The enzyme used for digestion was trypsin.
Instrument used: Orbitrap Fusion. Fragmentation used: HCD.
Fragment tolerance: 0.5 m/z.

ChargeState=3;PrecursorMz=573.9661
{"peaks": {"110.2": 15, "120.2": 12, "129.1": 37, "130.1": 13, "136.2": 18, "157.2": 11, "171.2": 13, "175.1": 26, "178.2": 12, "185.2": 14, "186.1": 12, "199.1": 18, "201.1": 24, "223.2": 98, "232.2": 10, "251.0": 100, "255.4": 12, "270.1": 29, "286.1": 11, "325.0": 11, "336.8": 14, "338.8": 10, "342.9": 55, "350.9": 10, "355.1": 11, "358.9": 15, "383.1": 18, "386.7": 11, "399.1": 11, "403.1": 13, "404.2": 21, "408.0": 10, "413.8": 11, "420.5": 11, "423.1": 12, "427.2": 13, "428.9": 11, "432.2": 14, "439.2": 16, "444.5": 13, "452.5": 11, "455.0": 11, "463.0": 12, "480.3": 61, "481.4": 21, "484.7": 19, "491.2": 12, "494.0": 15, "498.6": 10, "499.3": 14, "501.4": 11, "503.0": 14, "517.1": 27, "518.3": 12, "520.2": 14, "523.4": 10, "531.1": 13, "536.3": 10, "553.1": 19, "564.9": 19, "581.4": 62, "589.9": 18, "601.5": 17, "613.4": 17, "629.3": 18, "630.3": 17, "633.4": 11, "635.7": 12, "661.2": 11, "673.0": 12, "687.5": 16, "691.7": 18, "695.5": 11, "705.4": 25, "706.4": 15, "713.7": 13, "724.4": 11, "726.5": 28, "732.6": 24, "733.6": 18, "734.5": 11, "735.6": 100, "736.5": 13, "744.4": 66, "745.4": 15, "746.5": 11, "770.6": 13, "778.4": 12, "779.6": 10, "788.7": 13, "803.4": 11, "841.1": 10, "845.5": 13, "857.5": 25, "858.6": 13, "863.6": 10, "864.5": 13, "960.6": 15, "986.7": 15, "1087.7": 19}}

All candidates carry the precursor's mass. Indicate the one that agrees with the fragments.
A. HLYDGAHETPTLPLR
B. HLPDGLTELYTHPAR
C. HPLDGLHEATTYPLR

Select B (HLPDGLTELYTHPAR). b and y ions matched to peaks: 6 for A, 20 for B and 10 for C.

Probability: 0.99
Interpreted peaks:
* 175.1 = y1
* 480.3 = y4
* 581.4 = y5
* 744.4 = y6
* 857.5 = y7
* 494.0 = y8++
* 1087.7 = y9
* 629.3 = y11++
* 735.6 = y13++
* 251.0 = b2
* 520.2 = b5
* 633.4 = b6
* 432.2 = b8++
* 157.2 = y1-H2O
* 223.2 = a2
* 136.2 = imm. Y
* 481.4 = y4 isotope
* 745.4 = y6 isotope
* 858.6 = y7 isotope